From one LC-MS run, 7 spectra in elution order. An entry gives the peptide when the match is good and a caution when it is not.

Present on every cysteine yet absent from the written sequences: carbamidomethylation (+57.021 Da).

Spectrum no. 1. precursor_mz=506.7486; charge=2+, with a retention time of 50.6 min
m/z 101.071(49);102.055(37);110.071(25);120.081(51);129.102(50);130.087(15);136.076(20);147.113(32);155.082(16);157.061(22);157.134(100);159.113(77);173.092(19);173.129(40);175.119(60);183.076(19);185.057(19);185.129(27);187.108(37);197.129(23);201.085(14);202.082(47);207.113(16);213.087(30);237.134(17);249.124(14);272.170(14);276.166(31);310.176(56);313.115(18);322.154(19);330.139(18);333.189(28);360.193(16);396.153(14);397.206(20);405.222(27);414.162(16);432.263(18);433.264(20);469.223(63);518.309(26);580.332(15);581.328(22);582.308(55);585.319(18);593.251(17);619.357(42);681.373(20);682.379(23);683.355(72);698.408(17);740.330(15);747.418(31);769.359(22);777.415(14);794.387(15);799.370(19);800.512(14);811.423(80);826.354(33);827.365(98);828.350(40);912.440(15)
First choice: SNQTLFM(ox)R (99%)
Modifications: oxidation on M7
Formula: C42H69N13O14S
Precursor mass error: +1.9 ppm
Share of listed intensity explained: 33%
Bond coverage: 6 of 7
Stretches of unproven order: S1-N2
Peak identities: 101.07 (immonium Q), 120.08 (immonium F), 175.12 (y1), 185.06 (b2-NH3), 202.08 (b2), 313.12 (b3-NH3), 322.15 (y2), 330.14 (b3), 397.21 (y6-H2O++), 405.22 (y3-CH4SO), 414.16 (b4-NH3), 469.22 (y3), 518.31 (y4-CH4SO), 582.31 (y4), 619.36 (y5-CH4SO), 683.36 (y5), 747.42 (y6-CH4SO), 794.39 (y6-NH3)

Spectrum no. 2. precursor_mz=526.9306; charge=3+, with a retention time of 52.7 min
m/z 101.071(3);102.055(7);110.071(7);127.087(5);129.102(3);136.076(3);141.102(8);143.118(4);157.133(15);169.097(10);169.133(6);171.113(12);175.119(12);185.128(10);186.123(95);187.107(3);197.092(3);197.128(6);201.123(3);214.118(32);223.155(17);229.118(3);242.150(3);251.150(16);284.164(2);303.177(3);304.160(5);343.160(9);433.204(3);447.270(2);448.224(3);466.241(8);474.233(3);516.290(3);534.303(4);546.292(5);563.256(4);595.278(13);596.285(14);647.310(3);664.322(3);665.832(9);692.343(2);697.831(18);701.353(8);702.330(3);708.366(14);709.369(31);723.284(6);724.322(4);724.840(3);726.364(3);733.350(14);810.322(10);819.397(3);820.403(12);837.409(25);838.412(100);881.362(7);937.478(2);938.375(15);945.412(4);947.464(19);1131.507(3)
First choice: IATSRDEM(ox)ILEER (90%)
Modifications: oxidation on M8
Formula: C64H111N19O25S
Precursor mass error: -1.2 ppm
Share of listed intensity explained: 18%
Bond coverage: 7 of 12
Stretches of unproven order: S4-I9
Peak identities: 102.06 (immonium E), 157.13 (a2), 175.12 (y1), 185.13 (b2), 304.16 (y2), 433.20 (y3), 546.29 (y4), 595.28 (y9-NH3++), 647.31 (y10++), 665.83 (y11-CH4SO++), 697.83 (y11++), 701.35 (y12-CH4SO++), 724.84 (y12-NH3++), 733.35 (y12++)
Likely co-fragmented peptide: LGASCDWSR/2 at m/z 526.24, with 171.11 (b2), 242.15 (b3), 563.26 (y4), 723.28 (y5), 810.32 (y6), 881.36 (y7), 938.38 (y8)

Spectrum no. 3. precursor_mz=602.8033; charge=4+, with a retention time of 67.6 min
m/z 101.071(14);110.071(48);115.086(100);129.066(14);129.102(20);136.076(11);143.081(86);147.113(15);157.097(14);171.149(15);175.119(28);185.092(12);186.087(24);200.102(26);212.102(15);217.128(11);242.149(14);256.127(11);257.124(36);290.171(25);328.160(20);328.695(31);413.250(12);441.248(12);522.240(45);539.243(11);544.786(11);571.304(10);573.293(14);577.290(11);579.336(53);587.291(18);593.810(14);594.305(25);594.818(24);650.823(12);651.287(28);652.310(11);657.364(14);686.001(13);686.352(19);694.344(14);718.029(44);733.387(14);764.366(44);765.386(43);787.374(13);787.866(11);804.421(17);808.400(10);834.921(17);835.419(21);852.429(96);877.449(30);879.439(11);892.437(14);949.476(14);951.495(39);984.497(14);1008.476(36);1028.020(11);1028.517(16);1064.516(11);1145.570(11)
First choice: AANPSALDHCLIGHVSGEPGHLR (99%)
Modifications: only the fixed ones
Formula: C102H162N34O32S
Precursor mass error: +1.1 ppm
Share of listed intensity explained: 51%
Bond coverage: 12 of 22
Stretches of unproven order: A6-L7, H9-I12, S16-E18, P19-L22
Peak identities: 110.07 (immonium H), 115.09 (a2), 143.08 (b2), 157.10 (int PS-CO), 175.12 (y1), 185.09 (int PS), 186.09 (int AN), 212.10 (int NP), 256.13 (int PSA), 257.12 (b3), 290.17 (y5++), 544.79 (y10++), 573.29 (y11++), 579.34 (y5), 652.31 (b13-NH3++), 718.03 (y20+++), 834.92 (y15++), 835.42 (y15++ isotope), 852.43 (y8), 892.44 (y16++), 951.50 (y9), 984.50 (y18++), 1028.02 (y19++), 1028.52 (y19++ isotope), 1145.57 (y11)
Likely co-fragmented peptide: AGAQLLEPM(ox)MK/2 at m/z 602.80, with 129.07 (b2), 147.11 (y1), 200.10 (b3), 328.16 (b4), 441.25 (b5), 522.24 (y4), 651.29 (y5), 764.37 (y6), 877.45 (y7)

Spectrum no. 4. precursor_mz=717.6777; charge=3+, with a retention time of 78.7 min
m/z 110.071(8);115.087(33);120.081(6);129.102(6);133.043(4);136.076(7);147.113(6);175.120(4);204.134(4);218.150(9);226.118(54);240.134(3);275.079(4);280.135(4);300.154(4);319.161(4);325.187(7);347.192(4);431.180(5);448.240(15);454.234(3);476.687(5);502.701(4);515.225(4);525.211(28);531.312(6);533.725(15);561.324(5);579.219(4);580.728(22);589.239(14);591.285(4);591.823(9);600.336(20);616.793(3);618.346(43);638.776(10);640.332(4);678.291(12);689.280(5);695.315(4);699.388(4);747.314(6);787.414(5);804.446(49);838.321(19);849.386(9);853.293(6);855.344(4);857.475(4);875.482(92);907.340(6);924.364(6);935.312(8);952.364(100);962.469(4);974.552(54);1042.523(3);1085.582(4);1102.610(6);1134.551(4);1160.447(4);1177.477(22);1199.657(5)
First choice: VPGCTYCNPQVASVGITEAK (50%) or VPGCTYCNPQVASVGLTEAK (50%)
Peak identities, taking the likeliest candidate: 129.10 (y1-H2O), 133.04 (immonium C(cam)), 136.08 (immonium Y), 147.11 (y1), 218.15 (y2), 226.12 (int PQ), 275.08 (int CN), 325.19 (int PQV), 347.19 (y3), 448.24 (y4), 515.23 (b5), 561.32 (y5), 579.22 (int PGCTY), 591.82 (y12-NH3++), 600.34 (y12++), 618.35 (y6), 678.29 (b6), 787.41 (y8-NH3), 804.45 (y8), 838.32 (b7), 857.48 (y9-H2O), 875.48 (y9), 924.36 (a8), 952.36 (b8), 974.55 (y10), 1085.58 (y11-NH3), 1102.61 (y11), 1160.45 (b10-NH3), 1177.48 (b10), 1199.66 (y12)

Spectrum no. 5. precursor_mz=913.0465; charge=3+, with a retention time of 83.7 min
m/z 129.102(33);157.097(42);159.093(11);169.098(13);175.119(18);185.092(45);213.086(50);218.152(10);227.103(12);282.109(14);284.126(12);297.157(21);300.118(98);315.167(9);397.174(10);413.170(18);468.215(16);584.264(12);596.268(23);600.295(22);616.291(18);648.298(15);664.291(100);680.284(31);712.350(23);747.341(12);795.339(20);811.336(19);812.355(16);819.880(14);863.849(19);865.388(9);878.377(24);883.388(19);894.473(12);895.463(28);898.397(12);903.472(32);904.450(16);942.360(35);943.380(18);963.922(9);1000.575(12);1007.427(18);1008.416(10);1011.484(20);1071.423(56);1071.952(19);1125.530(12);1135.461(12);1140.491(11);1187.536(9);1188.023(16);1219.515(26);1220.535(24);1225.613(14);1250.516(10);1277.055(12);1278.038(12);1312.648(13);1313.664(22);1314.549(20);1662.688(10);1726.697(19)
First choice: SPDPAQSEAKPEADGWEMM(ox)PGM(ox)MGR (50%) or SPDPAQSEAKPEADGWEMM(ox)PGMM(ox)GR (30%) or SPDPAQSEAKPEADGWEM(ox)MPGM(ox)MGR (5%)
Peak identities, taking the likeliest candidate: 157.10 (a2), 159.09 (immonium W), 169.10 (int PA), 175.12 (y1), 185.09 (b2), 227.10 (int PE), 282.11 (b3-H2O), 284.13 (y5++), 297.16 (int PAQ), 300.12 (b3), 397.17 (b4), 413.17 (int PEAD), 468.22 (b5), 596.27 (b6), 600.30 (y6-CH4SO), 664.29 (y6), 795.34 (b8-NH3), 811.34 (y7), 812.36 (b8), 863.85 (y15++), 865.39 (b9-H2O), 878.38 (y8-CH4SO), 883.39 (b9), 898.40 (b17++), 942.36 (y8), 963.92 (b18++), 1007.43 (y9-CH4SO), 1011.48 (b10), 1071.42 (y9), 1135.46 (y20++), 1187.54 (y22-CH4SO++), 1219.52 (y22++), 1220.54 (b12-NH3), 1250.52 (y11-CH4SO), 1277.06 (y23++), 1662.69 (y15-CH4SO), 1726.70 (y15)

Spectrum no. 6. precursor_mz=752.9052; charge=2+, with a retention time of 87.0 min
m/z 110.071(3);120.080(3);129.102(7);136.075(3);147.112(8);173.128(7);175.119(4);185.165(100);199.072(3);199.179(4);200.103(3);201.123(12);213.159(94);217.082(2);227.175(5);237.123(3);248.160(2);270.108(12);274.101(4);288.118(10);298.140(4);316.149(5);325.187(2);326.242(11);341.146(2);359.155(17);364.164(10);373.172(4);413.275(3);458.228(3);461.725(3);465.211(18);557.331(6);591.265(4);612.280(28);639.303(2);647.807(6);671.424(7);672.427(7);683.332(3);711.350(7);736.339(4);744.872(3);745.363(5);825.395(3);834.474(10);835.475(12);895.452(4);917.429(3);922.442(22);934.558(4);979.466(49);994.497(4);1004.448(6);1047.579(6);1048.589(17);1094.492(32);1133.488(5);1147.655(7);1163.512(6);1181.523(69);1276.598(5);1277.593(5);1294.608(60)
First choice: DTAAVNVYPAAAITK (70%) or DTAAVNVYPAAALTK (15%)
Peak identities, taking the likeliest candidate: 129.10 (y1-H2O), 136.08 (immonium Y), 147.11 (y1), 199.07 (b2-H2O), 217.08 (b2), 248.16 (y2), 270.11 (b3-H2O), 288.12 (b3), 341.15 (b4-H2O), 359.16 (b4), 458.23 (b5), 557.33 (y6-NH3), 834.47 (y8), 1047.58 (y10)
Likely co-fragmented peptide: VILSDGPNVFTGCK/2 at m/z 753.88, with 213.16 (b2), 326.24 (b3), 364.16 (y3), 413.28 (b4), 465.21 (y4), 612.28 (y5), 711.35 (y6), 825.40 (y7), 922.44 (y8), 979.47 (y9), 1094.49 (y10), 1181.52 (y11), 1294.61 (y12)

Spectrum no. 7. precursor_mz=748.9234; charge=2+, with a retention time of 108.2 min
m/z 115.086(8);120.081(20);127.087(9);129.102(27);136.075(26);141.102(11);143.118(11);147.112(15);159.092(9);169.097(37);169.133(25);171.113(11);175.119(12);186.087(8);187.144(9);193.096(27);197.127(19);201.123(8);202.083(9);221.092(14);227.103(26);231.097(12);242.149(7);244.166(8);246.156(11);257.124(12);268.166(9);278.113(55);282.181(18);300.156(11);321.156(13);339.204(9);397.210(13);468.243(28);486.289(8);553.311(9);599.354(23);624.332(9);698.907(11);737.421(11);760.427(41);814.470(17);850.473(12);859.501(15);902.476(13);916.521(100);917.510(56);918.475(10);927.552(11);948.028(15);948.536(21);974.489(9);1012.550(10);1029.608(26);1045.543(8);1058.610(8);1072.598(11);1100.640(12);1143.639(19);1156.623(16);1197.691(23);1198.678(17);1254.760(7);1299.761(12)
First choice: ADLPAIGVSTVLNAR (99%)
Modifications: none
Formula: C65H113N19O21
Precursor mass error: -2.4 ppm
Share of listed intensity explained: 33%
Bond coverage: 8 of 14
Stretches of unproven order: A1-L3, S9-N13
Peak identities: 175.12 (y1), 242.15 (int AIG), 246.16 (y2), 282.18 (int LPA), 300.16 (b3), 339.20 (int PAIG), 397.21 (b4), 468.24 (b5), 599.35 (y12++), 737.42 (b8), 760.43 (y7), 859.50 (y8), 916.52 (y9), 1029.61 (y10), 1100.64 (y11), 1197.69 (y12)

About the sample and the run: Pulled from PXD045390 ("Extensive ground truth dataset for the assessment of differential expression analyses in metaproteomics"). A ground-truth metaproteomics dataset built to benchmark statistical methods for differential protein abundance. Six microbes were grown in biological quadruplicate under one or two conditions (temperature, light, medium, or closely related strains) and their peptides were mixed at defined ratios into three background matrices (mouse feces, sterile corn root, gnotobiotic mouse feces), giving 13 mixes of different complexity in quadruplicate; pure cultures were also measured. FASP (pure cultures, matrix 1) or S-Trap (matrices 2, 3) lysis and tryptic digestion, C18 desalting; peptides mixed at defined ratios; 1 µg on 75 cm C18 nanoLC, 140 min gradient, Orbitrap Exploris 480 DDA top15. Peptides were generated by digestion with trypsin. Fragmentation by HCD; spectra measured on Orbitrap Exploris 480.